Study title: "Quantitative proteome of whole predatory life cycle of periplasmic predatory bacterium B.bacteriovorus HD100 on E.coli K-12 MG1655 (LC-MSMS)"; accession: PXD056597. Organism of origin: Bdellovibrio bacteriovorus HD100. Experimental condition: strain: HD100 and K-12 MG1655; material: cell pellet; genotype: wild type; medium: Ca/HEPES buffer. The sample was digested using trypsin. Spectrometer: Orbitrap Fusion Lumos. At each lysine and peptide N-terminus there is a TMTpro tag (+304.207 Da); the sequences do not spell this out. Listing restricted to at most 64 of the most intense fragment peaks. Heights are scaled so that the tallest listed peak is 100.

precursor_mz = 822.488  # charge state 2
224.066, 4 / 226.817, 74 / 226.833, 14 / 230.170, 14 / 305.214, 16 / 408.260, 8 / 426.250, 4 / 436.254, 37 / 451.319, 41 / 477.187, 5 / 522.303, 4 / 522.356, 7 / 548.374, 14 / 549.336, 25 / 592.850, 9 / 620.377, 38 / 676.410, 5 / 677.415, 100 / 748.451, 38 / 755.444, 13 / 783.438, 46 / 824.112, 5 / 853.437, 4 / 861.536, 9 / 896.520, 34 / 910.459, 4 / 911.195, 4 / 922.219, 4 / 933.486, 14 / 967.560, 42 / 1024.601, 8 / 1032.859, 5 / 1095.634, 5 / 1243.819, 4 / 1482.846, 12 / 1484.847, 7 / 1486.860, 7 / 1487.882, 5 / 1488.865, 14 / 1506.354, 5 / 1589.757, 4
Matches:
1. MIAYLAPEK, 0.99
PTMs: only the fixed ones
Molecular formula: C64[13C]14H128N12[15N]4O19S
Calculated monoisotopic mass: 1642.9613 Da
Explained intensity: 65%
Bond coverage: 7 of 8
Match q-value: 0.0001
Species: Bdellovibrio bacteriovorus
Measured neutral mass: 1642.961 Da
Fragment matches:
305.214: cleaved tag
408.260: a1
436.254: b1
451.319: y1
549.336: b2
620.377: b3
677.415: y3
748.451: y4
755.444: a4
783.438: b4
861.536: y5
896.520: b5
967.560: b6
1024.601: y6
1095.634: y7